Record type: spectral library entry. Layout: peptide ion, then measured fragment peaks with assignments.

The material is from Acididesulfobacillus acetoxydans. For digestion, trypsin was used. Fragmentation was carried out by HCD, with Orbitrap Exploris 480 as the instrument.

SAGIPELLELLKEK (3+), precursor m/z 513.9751
102.056 2 immonium E
110.072 1
129.103 8 y1-H2O
130.087 2 y1-NH3
131.082 49 a2
143.119 23 internal GI-CO
145.098 2
147.113 5 y1
159.060 1
159.077 26 b2
171.114 2 internal GI
199.109 15 internal PE-CO
215.141 2 internal EL-CO
216.099 29 b3
227.075 1
227.104 29 internal PE
240.136 2
243.135 2 internal EL
258.148 4 y2-H2O
276.158 5 y2
301.188 16 a4
329.183 4 b4
340.188 17 internal IPE
356.220 3 internal ELL
386.238 1 y3-H2O
397.214 1 internal GIPE
404.252 6 y3
404.580 6
425.281 2
436.776 1 y7^2
453.276 4 internal IPEL
469.305 3 internal LLEL
471.271 2
493.321 2 y8^2
517.338 8 y4
533.316 2
548.839 2 y9-H2O^2
555.284 2 b6
557.846 3 y9^2
582.311 6
588.359 3
597.361 4 y10-H2O^2
598.356 1
606.369 100 y10^2
613.359 1
630.422 10 y5
662.911 2 y11^2
667.404 1
668.381 1
691.422 3 y12^2
695.402 6 internal PELLEL
726.441 1
741.453 2 y6-H2O
759.463 18 y6
808.492 3
839.527 3
872.550 17 y7
985.634 24 y8
1065.616 3
1096.664 1 y9-H2O
1114.677 13 y9
1124.645 1
1211.729 10 y10
1213.750 2
Est. probability: 99%

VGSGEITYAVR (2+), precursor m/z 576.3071
102.056 6 immonium E
110.072 3
116.953 4
117.066 5 internal GS-CO
129.103 29 a2
136.076 4 immonium Y
143.119 3 internal AV-CO
145.062 9 internal GS
157.098 31 b2
171.114 3 internal AV
175.120 25 y1
184.074 7
187.073 8 internal GE
198.124 3
199.109 5
215.139 3 internal IT
216.137 4 a3
226.121 4 b3-H2O
233.132 3
233.165 3
244.131 9 b3
255.149 3
256.095 6 internal SGE-H2O
274.105 14 internal SGE
274.188 5 y2
283.141 4 b4-H2O
300.159 5 internal GEI
313.117 7
331.130 10
345.225 14 y3
384.193 4
402.202 5 a5
412.188 8 b5-H2O
426.206 5
430.197 10 b5
444.213 5
489.261 8 y9-H2O^2
498.273 4
508.290 31 y4
517.770 11 y10-H2O^2
546.330 5
546.823 5
552.294 3
555.324 3
558.306 8
567.308 38 prec-H2O^2
609.338 100 y5
721.373 4
722.424 81 y6
722.585 4
792.406 3
806.405 3
842.372 3
851.464 27 y7
890.473 8 y8-H2O
908.487 48 y8
936.518 4
948.533 4
977.547 7
995.523 46 y9
1022.526 3
1034.547 6
1035.533 3
1052.542 81 y10
Est. probability: 99%

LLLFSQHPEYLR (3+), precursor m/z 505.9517
110.072 15 immonium H
114.033 3
120.081 20 immonium F
129.103 16
136.077 5 immonium Y
141.772 4
155.359 4
175.074 5
175.121 10 y1
199.182 67 a2
199.203 6
227.176 39 b2
233.167 15 internal LF-CO
261.161 9 internal LF
407.716 14 y6^2
451.267 6 y3
463.237 6 y7-NH3^2
472.235 5
485.287 4
500.232 4 internal FSQH
515.263 29 y8^2
530.376 4
534.819 5
579.791 7 y9-H2O^2
584.348 9
585.319 12
588.798 41 y9^2
613.322 6
636.336 5 y10-H2O^2
645.337 46 y10^2
657.890 4
658.396 5
677.365 100 y5
677.475 3
701.881 9 y11^2
750.545 4
763.395 4
798.401 4
814.427 40 y6
942.475 4 y7
1029.512 23 y8
Est. probability: 99%